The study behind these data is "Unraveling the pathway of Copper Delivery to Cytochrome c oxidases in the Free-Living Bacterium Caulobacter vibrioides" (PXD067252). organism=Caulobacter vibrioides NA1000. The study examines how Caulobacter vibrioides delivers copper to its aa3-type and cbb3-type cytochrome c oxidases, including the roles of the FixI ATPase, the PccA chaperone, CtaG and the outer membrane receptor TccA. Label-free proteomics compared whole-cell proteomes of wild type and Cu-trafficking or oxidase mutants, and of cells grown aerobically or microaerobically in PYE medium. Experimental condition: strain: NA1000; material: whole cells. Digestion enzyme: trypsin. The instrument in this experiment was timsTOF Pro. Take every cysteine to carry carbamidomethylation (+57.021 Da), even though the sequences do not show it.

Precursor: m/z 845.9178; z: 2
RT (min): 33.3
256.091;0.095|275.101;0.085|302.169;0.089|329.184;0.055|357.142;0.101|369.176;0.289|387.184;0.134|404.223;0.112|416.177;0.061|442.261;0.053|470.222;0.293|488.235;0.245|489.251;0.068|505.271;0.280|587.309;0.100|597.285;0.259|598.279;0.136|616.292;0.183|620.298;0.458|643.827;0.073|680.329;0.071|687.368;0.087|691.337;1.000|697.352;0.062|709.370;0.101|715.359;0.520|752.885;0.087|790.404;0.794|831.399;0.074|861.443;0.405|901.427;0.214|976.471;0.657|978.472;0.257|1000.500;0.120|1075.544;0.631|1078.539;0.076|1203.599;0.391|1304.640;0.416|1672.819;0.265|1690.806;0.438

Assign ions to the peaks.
{"y4": 404.223, "y5 +T": 505.271, "y6 +D": 620.298, "y7 +A": 691.337, "y8 +V": 790.404, "y9 +A": 861.443, "y10 +D": 976.471, "y11 +V": 1075.544, "y12 +Q": 1203.599, "y13 +T": 1304.640, "y14(2+) +L": 709.370, "y15(2+) +S": 752.885, "b4": 387.184, "b5 +T": 488.235, "b6 +Q": 616.292, "b7 +V": 715.359, "b9 +DA": 901.427, "b10 +V": 1000.500, "y13-H2O(2+)": 643.827, "b3-H2O": 256.091, "b4-H2O": 369.176, "b5-H2O": 470.222, "b6-H2O": 598.279, "b7-H2O": 697.352, "a7": 687.368, "int SLT": 302.169, "int TQV": 329.184}

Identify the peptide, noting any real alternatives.
DASLTQVDAVADTTAGR, almost certain, 99%